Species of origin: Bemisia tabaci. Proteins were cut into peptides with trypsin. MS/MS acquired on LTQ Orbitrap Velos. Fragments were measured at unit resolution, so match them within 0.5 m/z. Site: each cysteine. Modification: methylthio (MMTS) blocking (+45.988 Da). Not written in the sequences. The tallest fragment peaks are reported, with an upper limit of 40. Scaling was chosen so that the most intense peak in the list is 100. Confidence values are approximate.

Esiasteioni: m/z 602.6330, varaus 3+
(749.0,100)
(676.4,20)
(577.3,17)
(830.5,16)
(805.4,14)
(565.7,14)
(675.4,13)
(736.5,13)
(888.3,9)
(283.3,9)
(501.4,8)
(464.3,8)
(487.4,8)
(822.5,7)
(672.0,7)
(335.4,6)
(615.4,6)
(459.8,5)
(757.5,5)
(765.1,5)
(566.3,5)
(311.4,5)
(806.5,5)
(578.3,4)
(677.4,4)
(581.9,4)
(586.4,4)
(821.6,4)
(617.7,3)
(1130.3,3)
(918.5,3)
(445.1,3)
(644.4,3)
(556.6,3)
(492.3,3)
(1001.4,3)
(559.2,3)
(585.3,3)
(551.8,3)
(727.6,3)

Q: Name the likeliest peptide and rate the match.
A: DGKTLEDELEVIEGMK (prob. 0.99)

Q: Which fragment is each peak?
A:
676.4	y6
577.3	y5
830.5	b15++
805.4	y7
565.7	b10++
736.5	b13++
888.3	b8
501.4	b9++
464.3	y4
672.0	b12++
615.4	b11++
459.8	y8++
765.1	b14++
806.5	y7 isotope
578.3	y5 isotope
677.4	y6 isotope
581.9	y10++
918.5	y8
644.4	b6
1001.4	b9
559.2	y5-H2O

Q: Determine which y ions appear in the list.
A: y4, y5, y6, y7, y8 and y10.

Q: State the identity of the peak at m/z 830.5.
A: The peak at m/z 830.5 belongs to b15++, i.e. the first 15 residues (DGKTLEDELEVIEGM), charge 2+.

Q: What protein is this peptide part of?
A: Heat shock protein 60 (BEMITA_LOCUS8461, A0A7S5HG04), residues 201 to 216.

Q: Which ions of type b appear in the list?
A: b6, b8, b9, b10, b11, b12, b13, b14 and b15.